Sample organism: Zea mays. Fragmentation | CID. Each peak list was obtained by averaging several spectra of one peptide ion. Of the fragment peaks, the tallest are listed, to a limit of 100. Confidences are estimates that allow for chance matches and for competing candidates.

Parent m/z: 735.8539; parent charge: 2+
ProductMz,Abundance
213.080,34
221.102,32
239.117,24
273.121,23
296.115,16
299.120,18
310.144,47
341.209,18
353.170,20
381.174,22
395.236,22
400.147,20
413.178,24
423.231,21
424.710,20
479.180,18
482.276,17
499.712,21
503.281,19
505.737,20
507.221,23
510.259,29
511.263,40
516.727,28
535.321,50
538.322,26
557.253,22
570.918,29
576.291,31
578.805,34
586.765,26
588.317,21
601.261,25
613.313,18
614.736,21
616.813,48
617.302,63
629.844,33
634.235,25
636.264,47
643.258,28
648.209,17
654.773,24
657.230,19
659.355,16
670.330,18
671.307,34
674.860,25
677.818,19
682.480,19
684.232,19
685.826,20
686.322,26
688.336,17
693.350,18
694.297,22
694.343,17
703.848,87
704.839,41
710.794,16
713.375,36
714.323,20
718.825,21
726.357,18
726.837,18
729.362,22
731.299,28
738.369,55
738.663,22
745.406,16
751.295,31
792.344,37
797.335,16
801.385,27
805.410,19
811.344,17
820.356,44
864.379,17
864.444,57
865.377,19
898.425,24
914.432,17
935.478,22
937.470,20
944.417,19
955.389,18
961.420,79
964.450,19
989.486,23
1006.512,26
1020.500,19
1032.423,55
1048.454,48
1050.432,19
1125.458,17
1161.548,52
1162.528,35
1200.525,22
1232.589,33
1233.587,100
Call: THALSPLDNAM[+15.9949]ER (confidence 99%)
Molecular formula: C60H99N19O22S
Intensity explained: 25%
Bonds covered: 8 of 12
Annotation: y5 636.264; y6 751.295; y7 864.379; y8 961.420; y9 1048.454; y10 1161.548; y11 1232.589; y11 2+ 616.813; b2 239.117; b3 310.144; b4 423.231; b5 510.259; b10 1020.500; y8-NH3 944.417; b2-H2O 221.102; a4 395.236; precursor-CH4SO 2+ 703.848; precursor-H2O 2+ 726.837; y7 M+1 865.377